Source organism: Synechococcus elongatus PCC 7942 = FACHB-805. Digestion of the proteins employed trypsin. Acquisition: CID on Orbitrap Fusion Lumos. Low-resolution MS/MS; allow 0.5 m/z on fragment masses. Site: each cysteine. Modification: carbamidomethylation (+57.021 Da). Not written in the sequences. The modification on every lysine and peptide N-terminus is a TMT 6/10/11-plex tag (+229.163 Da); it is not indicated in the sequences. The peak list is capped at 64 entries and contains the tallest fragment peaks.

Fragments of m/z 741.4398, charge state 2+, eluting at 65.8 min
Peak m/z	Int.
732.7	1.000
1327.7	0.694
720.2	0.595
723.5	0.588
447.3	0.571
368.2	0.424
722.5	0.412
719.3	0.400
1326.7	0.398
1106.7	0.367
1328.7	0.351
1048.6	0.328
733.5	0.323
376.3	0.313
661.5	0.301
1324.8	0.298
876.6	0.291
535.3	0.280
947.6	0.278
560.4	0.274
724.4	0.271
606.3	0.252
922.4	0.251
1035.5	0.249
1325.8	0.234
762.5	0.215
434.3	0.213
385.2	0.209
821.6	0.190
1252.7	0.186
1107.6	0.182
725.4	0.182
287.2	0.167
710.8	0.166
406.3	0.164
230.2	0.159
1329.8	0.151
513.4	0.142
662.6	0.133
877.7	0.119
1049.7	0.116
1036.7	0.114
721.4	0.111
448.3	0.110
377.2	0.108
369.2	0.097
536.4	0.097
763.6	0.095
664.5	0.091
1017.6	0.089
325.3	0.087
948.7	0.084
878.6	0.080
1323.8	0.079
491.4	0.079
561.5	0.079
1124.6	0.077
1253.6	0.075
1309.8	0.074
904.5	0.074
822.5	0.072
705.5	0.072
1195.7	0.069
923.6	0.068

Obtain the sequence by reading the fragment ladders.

Precursor neutral mass is 1480.865 Da (m/z 741.4398, charge state 2+).

Stepping through the y ions from the C-terminus, beginning from water plus a proton (19.018):
y1 376.3: +357.3 = K(+229.16)
y2 447.3: +71.0 = A
y3 560.4: +113.1 = L/I
y4 661.5: +101.1 = T
y5 762.5: +101.0 = T
y6 876.6: +114.1 = N
y7 947.6: +71.0 = A
y8 1048.6: +101.0 = T
y9 1195.7: +147.1 = F
From the last y ion to the intact peptide (MH+): 286.2 = G with the terminal +229.16

b ions, from the N-terminus, starting at a proton (1.007):
b1 287.2: +286.2 = G with the terminal +229.16
b2 434.3: +147.1 = F
b3 535.3: +101.0 = T
b4 606.3: +71.0 = A
b ion 922.4: +316.1 = a gap that may be C(+57.02) + R (this step gives no order)
b ion 1035.5: +113.1 = L/I
b ion 1106.7: +71.2 = A
How far from the last b ion to MH+ minus water? 357.2 = K(+229.16)

Answer: the peptide is GFTANTTLAK, with calculated mass 1480.866 Da. The ladders do not distinguish L from I.

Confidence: 99%
Fragment assignments: b1 at 287.2 | y1 at 376.3 | y1 iso1 at 377.2 | a2 at 406.3 | b2 at 434.3 | y2 at 447.3 | y2 iso1 at 448.3 | b3 at 535.3 | b3 iso1 at 536.4 | y3 at 560.4 | y3 iso1 at 561.5 | b4 at 606.3 | y4 at 661.5 | y4 iso1 at 662.6 | precursor-H2O^2 at 732.7 | y5 at 762.5 | y5 iso1 at 763.6 | y6 at 876.6 | y6 iso1 at 877.7 | b7-H2O at 904.5 | b7 at 922.4 | b7 iso1 at 923.6 | y7 at 947.6 | y7 iso1 at 948.7 | b8-H2O at 1017.6 | b8 at 1035.5 | b8 iso1 at 1036.7 | y8 at 1048.6 | y8 iso1 at 1049.7 | b9 at 1106.7 | b9 iso1 at 1107.6 | y9 at 1195.7